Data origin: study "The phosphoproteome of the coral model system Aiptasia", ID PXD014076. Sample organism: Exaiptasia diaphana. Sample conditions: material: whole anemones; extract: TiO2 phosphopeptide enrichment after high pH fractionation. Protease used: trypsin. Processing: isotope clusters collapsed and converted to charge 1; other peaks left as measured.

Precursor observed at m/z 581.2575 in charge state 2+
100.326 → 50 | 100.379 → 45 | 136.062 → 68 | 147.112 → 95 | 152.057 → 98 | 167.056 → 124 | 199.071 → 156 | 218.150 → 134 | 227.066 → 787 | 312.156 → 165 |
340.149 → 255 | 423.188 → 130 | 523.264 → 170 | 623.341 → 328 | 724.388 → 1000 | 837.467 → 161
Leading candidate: (ac)-S(ph)DLTYELAK (99%)
Molecular formula: C48H77N10O21P; Calculated monoisotopic mass: 1160.5002 Da; Precursor mass error: +0.2 ppm; Explained intensity: 73%; Protein match: Endothelin-converting enzyme 1 (A0A913XEG4); Order not fixed by the main ion series: S1-D2, Y5-L7
Explained peaks: 147.112 = y1 | 218.150 = y2 | 227.066 = b2-H3PO4 | 340.149 = b3-H3PO4 | 623.341 = y5 | 724.388 = y6 | 837.467 = y7